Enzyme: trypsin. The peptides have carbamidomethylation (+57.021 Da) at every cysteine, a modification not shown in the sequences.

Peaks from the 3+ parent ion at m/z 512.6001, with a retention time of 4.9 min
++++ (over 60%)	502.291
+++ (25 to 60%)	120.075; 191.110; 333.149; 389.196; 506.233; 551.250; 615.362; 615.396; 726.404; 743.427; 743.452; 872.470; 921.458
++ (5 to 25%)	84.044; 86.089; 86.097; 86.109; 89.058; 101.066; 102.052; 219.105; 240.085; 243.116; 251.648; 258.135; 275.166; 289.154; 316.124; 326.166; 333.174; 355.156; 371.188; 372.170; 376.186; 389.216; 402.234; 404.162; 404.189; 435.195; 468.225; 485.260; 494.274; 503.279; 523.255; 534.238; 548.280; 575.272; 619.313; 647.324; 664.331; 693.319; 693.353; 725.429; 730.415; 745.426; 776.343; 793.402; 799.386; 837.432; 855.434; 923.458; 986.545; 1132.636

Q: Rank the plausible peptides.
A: AFNAFLEQLLNQK
Reliability: high

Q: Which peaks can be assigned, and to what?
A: y2 275.166, y3 389.216, y4 502.291, y4++ 251.648, y6 743.452, y7 872.470, y9 1132.636, b4 404.189, b7 793.402, b8 921.458, y6-NH3 726.404, b3-NH3 316.124, b5-NH3 534.238, b6-NH3 647.324, internal LEQ 371.188, immonium E-H2O 84.044, immonium L/I 86.097

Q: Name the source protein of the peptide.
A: Alanine racemase (alr, A0ABD7CCY0, Helicobacter pylori), residues 183 to 195; the same sequence is also encoded elsewhere (other genes: 1).

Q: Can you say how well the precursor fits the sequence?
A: The theoretical m/z is 512.6121, which gives an error of -23.3 ppm.

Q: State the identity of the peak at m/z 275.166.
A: m/z 275.166 is labelled y2, which refers to the last 2 residues (QK), charge 1+.